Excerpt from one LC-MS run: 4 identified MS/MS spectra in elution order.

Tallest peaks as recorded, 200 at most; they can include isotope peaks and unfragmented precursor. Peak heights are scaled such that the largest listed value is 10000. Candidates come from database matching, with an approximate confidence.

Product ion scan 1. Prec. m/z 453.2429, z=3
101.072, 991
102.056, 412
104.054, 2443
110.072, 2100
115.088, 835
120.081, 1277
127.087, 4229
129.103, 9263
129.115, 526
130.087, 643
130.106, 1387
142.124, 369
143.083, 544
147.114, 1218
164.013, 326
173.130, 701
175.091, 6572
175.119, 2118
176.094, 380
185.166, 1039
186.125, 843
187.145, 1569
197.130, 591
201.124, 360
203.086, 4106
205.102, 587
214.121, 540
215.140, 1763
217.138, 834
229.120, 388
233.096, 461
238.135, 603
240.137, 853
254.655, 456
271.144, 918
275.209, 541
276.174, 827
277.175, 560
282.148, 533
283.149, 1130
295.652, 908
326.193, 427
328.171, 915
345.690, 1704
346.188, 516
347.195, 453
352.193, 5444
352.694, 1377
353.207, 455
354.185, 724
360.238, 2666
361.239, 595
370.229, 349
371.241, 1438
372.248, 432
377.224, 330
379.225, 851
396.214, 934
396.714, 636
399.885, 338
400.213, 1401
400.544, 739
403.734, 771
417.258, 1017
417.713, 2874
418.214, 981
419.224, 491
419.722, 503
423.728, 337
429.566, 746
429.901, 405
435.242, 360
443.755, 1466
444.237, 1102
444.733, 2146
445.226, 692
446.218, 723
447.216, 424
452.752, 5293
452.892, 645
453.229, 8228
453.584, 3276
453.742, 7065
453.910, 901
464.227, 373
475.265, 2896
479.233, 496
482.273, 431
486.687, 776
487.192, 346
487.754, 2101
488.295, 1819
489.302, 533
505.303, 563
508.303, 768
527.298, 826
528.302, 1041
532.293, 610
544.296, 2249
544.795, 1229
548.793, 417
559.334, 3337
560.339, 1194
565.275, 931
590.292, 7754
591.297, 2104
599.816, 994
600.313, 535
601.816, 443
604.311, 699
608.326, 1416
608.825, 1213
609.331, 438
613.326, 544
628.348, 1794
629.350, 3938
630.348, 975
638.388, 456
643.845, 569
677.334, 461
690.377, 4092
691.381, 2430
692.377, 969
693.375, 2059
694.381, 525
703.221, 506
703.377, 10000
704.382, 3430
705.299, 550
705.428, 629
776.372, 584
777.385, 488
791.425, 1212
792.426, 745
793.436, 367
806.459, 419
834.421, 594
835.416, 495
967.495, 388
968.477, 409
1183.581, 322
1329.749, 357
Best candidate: AAQLHYQGTGRR - 90%
Bond coverage: 6 of 11
Protein's organism: Acididesulfobacillus acetoxydans
Annotated peaks: 101.072 [Q immonium], 110.072 [H immonium], 115.088 [a2+], 129.115 [R immonium], 143.083 [b2+], 175.119 [y1+], 271.144 [b3+], 419.224 [y7++], 419.722 [y7++ M+1], 429.566 [y11+++], 429.901 [y11+++ M+1], 487.754 [y8++], 528.302 [y5-H2O+], 544.296 [y9++], 544.795 [y9++ M+1], 599.816 [y10-NH3++], 600.313 [y10-NH3++ M+1], 608.326 [y10++], 608.825 [y10++ M+1], 609.331 [y10++ M+2], 643.845 [y11++]
Probably mixed in: AMIDDKGR (2+, m/z 453.23): 203.086 [b2+], 360.238 [y3+], 475.265 [y4+], 590.292 [y5+], 703.377 [y6+], 834.421 [y7+]

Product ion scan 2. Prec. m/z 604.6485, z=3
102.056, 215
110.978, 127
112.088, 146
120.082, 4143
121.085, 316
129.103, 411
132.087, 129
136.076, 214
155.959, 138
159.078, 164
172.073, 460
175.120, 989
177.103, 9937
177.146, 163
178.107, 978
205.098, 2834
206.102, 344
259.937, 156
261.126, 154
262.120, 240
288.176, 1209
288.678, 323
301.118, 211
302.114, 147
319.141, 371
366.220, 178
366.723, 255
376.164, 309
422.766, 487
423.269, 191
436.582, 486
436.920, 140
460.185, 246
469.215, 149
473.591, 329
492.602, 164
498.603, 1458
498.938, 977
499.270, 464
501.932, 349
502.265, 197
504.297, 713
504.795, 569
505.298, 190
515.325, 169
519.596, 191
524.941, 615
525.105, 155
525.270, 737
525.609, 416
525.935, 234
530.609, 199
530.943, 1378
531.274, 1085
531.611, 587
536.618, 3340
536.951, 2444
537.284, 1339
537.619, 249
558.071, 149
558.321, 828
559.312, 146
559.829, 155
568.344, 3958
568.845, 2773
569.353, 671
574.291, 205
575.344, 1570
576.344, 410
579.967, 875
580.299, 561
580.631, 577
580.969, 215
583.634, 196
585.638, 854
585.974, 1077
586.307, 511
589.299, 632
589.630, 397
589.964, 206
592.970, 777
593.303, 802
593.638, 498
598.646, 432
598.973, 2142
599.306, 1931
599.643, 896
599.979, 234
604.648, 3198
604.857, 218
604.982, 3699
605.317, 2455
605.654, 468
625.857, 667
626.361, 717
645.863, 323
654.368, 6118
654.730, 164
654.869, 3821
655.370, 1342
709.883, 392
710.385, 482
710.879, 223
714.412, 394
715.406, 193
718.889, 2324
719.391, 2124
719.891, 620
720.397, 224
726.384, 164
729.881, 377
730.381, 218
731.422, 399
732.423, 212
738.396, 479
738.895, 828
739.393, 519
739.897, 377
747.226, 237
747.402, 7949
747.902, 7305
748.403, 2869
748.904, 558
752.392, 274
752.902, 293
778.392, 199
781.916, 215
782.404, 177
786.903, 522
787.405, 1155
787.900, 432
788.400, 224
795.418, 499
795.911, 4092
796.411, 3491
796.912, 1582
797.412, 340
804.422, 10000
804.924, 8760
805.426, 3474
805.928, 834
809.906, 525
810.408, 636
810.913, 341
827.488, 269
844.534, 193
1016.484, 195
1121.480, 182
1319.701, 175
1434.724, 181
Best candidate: GFNGEGDKYLGVPFRR - 99%
Bond coverage: 12 of 15
Protein's organism: Acididesulfobacillus acetoxydans
Annotated peaks: 102.056 [E immonium], 112.088 [R-NH3 immonium], 120.082 [F immonium], 121.085 [F immonium M+1], 136.076 [Y immonium], 172.073 [int. NG], 175.120 [y1+], 177.103 [a2+], 178.107 [a2+ M+1], 205.098 [b2+], 206.102 [b2+ M+1], 262.120 [int. FN], 288.176 [y4++], 288.678 [y4++ M+1], 301.118 [int. NGE], 302.114 [b3-NH3+], 319.141 [b3+], 366.220 [y6++], 376.164 [b4+], 422.766 [y7++], 423.269 [y7++ M+1], 498.603 [y13+++], 498.938 [y13+++ M+1], 499.270 [y13+++ M+2], 504.297 [y8++], 504.795 [y8++ M+1], 505.298 [y8++ M+2], 536.618 [y14+++], 536.951 [y14+++ M+1], 537.284 [y14+++ M+2], 537.619 [y14+++ M+3], 558.321 [y4-NH3+], 559.829 [y9-NH3++], 568.344 [y9++], 568.845 [y9++ M+1], 575.344 [y4+], 576.344 [y4+ M+1], 585.638 [y15+++], 585.974 [y15+++ M+1], 586.307 [y15+++ M+2], 598.646 [prec-H2O+++], 598.973 [prec-NH3+++], 599.306 [prec-NH3+++ M+1], 599.643 [prec-NH3+++ M+2], 599.979 [prec-NH3+++ M+3], 604.648 [prec+++], 604.982 [prec+++ M+1], 605.317 [prec+++ M+2], 605.654 [prec+++ M+3], 625.857 [y10++], 626.361 [y10++ M+1], 654.368 [y11++], 654.869 [y11++ M+1], 655.370 [y11++ M+2], 709.883 [y12-H2O++], 710.385 [y12-H2O++ M+1], 714.412 [y6-NH3+], 718.889 [y12++], 719.391 [y12++ M+1], 719.891 [y12++ M+2], 720.397 [y12++ M+3], 738.396 [y13-H2O++], 738.895 [y13-NH3++], 739.393 [y13-NH3++ M+1], 739.897 [y13-NH3++ M+2], 747.402 [y13++], 747.902 [y13++ M+1], 748.403 [y13++ M+2], 748.904 [y13++ M+3], 795.418 [y14-H2O++], 795.911 [y14-NH3++], 796.411 [y14-NH3++ M+1], 796.912 [y14-NH3++ M+2], 797.412 [y14-NH3++ M+3], 804.422 [y14++], 804.924 [y14++ M+1], 805.426 [y14++ M+2], 805.928 [y14++ M+3], 810.408 [b15-H2O++], 810.913 [b15-H2O++ M+1], 827.488 [y7-NH3+]

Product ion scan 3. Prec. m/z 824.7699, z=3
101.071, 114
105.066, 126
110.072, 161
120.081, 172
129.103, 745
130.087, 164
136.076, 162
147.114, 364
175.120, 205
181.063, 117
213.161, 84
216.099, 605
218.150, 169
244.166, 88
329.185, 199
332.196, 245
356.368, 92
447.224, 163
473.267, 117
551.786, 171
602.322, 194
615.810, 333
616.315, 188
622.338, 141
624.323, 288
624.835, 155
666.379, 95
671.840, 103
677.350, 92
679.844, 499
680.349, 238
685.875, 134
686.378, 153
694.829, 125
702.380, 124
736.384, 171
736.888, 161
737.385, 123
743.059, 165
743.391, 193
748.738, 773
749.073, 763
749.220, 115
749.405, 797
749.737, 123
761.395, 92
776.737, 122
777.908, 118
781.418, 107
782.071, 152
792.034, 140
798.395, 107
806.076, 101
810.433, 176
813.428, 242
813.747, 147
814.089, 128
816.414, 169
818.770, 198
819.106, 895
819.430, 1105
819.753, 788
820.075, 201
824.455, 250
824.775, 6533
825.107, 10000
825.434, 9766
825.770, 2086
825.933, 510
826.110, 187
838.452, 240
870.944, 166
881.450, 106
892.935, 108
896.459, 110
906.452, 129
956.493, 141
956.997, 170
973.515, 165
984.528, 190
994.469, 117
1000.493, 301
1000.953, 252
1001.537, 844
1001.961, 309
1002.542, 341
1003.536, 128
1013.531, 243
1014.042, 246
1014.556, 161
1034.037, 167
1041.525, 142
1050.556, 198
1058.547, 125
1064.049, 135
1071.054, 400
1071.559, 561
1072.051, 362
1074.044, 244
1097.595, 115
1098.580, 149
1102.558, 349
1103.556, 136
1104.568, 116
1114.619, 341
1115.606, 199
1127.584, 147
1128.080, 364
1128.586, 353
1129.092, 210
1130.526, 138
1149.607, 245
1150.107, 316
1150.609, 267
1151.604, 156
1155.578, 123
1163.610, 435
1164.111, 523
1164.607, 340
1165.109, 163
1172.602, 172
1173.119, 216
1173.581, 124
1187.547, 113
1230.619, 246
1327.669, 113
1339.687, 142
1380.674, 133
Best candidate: LDKMRETVEQQLGLLRDDNAK - 99%
Bond coverage: 10 of 20
Protein's organism: Acididesulfobacillus acetoxydans
Annotated peaks: 101.071 [Q immonium], 129.103 [y1-H2O+], 130.087 [y1-NH3+], 147.114 [y1+], 218.150 [y2+], 332.196 [y3+], 447.224 [y4+], 551.786 [b9++], 615.810 [b10++], 616.315 [b10++ M+1], 677.350 [y12-NH3++], 679.844 [b11++], 680.349 [b11++ M+1], 685.875 [y12++], 686.378 [y12++ M+1], 736.384 [b12++], 736.888 [b12++ M+1], 737.385 [b12++ M+2], 813.428 [y7-H2O+], 818.770 [prec-H2O+++], 819.106 [prec-NH3+++], 906.452 [y16-NH3++], 956.493 [b8-NH3+], 973.515 [b8+], 984.528 [y9-NH3+], 1001.537 [y9+], 1002.542 [y9+ M+1], 1013.531 [b17++], 1058.547 [y18++], 1071.054 [b18++], 1071.559 [b18++ M+1], 1097.595 [y10-NH3+], 1102.558 [b9+], 1103.556 [b9+ M+1], 1104.568 [b9+ M+2], 1114.619 [y10+], 1128.080 [b19++], 1128.586 [b19++ M+1], 1129.092 [b19++ M+2], 1163.610 [b20++], 1164.111 [b20++ M+1], 1164.607 [b20++ M+2], 1165.109 [b20++ M+3], 1230.619 [b10+]

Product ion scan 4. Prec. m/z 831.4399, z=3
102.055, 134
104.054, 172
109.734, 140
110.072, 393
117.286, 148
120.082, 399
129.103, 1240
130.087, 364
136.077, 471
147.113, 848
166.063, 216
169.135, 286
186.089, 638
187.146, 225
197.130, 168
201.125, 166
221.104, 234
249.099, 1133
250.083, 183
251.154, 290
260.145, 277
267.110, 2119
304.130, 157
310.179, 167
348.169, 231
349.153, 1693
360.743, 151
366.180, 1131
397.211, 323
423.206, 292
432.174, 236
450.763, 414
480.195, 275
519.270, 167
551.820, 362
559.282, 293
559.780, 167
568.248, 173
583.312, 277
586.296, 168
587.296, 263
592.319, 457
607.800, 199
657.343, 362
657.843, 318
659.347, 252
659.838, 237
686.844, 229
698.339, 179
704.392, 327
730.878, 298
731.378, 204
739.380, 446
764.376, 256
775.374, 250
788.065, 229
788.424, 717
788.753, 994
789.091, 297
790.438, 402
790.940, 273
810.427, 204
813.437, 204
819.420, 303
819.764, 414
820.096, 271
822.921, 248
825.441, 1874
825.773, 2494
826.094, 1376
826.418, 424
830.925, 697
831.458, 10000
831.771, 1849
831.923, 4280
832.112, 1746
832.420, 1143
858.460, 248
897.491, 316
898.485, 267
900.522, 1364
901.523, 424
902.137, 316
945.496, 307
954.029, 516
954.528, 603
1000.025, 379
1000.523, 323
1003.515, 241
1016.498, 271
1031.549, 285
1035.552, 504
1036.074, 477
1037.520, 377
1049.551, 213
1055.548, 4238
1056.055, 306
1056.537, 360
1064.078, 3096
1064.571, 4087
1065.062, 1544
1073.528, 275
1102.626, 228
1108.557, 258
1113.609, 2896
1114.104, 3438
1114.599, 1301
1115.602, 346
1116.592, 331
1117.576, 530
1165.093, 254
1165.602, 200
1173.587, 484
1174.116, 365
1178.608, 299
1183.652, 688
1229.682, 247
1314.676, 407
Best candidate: EHVGYIVDRTGYPVFRDEVLK - 90%
Bond coverage: 10 of 20
Protein's organism: Acididesulfobacillus acetoxydans
Annotated peaks: 102.055 [a1+], 110.072 [H immonium], 120.082 [F immonium], 129.103 [y1-H2O+], 130.087 [y1-NH3+], 136.077 [Y immonium], 147.113 [y1+], 169.135 [int. PV-CO], 197.130 [int. PV], 249.099 [b2-H2O+], 267.110 [b2+], 348.169 [b3-H2O+], 366.180 [b3+], 423.206 [b4+], 551.820 [y9++], 568.248 [b5-H2O+], 686.844 [b12-H2O++], 788.424 [y20+++], 788.753 [y20+++ M+1], 789.091 [y20+++ M+2], 790.438 [y13++], 790.940 [y13++ M+1], 825.441 [prec-H2O+++], 825.773 [prec-H2O+++ M+1], 897.491 [y15++], 945.496 [b16++], 954.029 [y16++], 954.528 [y16++ M+1], 1035.552 [y17++], 1055.548 [y18-NH3++], 1056.055 [y18-NH3++ M+1], 1064.078 [y18++], 1064.571 [y18++ M+1], 1102.626 [y9+], 1108.557 [b19-NH3++], 1113.609 [y19++], 1114.104 [y19++ M+1], 1114.599 [y19++ M+2], 1165.093 [b20-NH3++], 1165.602 [b20-NH3++ M+1], 1173.587 [b20++]
Probably mixed in: ANYMKPFIDSVSYK (2+, m/z 831.92): 186.089 [b2+], 310.179 [y2+], 349.153 [b3+], 397.211 [y3+], 480.195 [b4+], 583.312 [y5+], 698.339 [y6+]

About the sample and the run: The sample was taken from Acididesulfobacillus acetoxydans. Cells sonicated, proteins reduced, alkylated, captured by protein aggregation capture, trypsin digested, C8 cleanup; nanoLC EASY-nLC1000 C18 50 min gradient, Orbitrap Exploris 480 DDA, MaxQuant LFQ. The sample: strain: DSM 29876; material: cells; medium: anoxic basal medium with glycerol and yeast extract; time: mid-exponential phase; treatment: nitrate as electron acceptor (20 mM nitrate). The digestion used trypsin. Which instrument and fragmentation? Orbitrap Exploris 480 and HCD.